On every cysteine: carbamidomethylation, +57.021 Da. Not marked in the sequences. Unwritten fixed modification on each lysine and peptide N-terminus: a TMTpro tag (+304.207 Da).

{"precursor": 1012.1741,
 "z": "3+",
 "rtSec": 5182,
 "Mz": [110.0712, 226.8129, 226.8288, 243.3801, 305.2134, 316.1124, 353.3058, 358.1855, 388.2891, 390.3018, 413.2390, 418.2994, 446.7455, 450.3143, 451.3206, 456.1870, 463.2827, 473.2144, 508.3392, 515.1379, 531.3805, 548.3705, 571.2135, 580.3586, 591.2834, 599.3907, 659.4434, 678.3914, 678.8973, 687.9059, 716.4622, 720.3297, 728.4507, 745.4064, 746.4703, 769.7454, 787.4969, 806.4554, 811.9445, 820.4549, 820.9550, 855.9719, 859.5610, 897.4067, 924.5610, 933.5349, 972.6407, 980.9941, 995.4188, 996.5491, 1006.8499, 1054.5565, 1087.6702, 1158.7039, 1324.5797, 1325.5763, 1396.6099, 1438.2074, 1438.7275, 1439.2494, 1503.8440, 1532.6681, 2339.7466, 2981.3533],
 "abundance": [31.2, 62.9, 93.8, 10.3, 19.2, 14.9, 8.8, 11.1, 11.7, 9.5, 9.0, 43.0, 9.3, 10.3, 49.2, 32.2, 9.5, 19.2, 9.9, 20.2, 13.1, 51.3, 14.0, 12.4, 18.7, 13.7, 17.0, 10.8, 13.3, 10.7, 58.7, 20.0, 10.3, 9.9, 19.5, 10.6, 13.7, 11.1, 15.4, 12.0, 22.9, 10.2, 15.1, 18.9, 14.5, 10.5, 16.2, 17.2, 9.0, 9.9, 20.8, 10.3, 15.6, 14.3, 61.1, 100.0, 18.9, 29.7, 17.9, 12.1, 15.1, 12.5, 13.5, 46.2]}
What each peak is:
H immonium 110.0712
cleaved tag 305.2134
a1 390.3018
int(ILDA) 413.2390
b1 418.2994
b2 531.3805
y4 591.2834
b3 659.4434
y5 720.3297
b4-H2O 728.4507
b4 746.4703
b12-NH3^2 811.9445
b12^2 820.4549
b12^2 isotope 820.9550
b13^2 855.9719
b5 859.5610
b6 972.6407
b7 1087.6702
b8 1158.7039
y11 1324.5797
y13 1532.6681
Putative IDs:
1. ILQSILDANTEHAPAYGTDEWTER: 99%
Formula: C127[13C]7H205N33[15N]2O45
Monoisotopic mass: 3033.5004 Da
Precursor mass error: +0.0 ppm
From protein: Low specificity L-threonine aldolase protein (lta, Q6MM36)
Residues: 17-40
Taxon: Bdellovibrio bacteriovorus
Observed mass: 3033.500 Da

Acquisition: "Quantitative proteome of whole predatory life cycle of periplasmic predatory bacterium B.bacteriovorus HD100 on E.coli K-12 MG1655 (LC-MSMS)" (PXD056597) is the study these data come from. The sample originates from Bdellovibrio bacteriovorus HD100. Sample conditions: strain: HD100 and K-12 MG1655; material: cell pellet; genotype: wild type; medium: Ca/HEPES buffer. The digesting enzyme was trypsin. Spectrometer: Orbitrap Fusion Lumos.